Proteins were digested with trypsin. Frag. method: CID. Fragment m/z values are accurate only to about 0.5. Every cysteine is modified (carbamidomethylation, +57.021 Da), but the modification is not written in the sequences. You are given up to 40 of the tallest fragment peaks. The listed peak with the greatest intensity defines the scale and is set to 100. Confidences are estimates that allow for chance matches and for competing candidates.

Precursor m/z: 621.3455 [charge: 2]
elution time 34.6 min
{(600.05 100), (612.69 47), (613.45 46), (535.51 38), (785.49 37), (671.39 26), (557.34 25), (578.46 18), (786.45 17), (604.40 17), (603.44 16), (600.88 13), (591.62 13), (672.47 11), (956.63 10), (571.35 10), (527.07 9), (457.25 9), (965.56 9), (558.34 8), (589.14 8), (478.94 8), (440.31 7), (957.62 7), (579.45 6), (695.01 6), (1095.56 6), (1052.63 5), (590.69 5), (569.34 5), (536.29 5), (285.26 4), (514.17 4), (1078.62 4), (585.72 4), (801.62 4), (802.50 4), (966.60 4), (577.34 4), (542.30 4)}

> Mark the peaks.
440.31,b4-NH3
457.25,b4
478.94,y8++
535.51,y9++
557.34,y5-NH3
558.34,y5-NH3 isotope
571.35,b5
612.69,parent-H2O++
671.39,y6
672.47,y6 isotope
785.49,y7
786.45,y7 isotope
956.63,y8
957.62,y8 isotope
1052.63,y9-NH3
1078.62,b10-NH3
1095.56,b10

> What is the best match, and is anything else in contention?
TAIK(+43.01)NPQEAVK, 0.90

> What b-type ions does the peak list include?
b4, b5 and b10.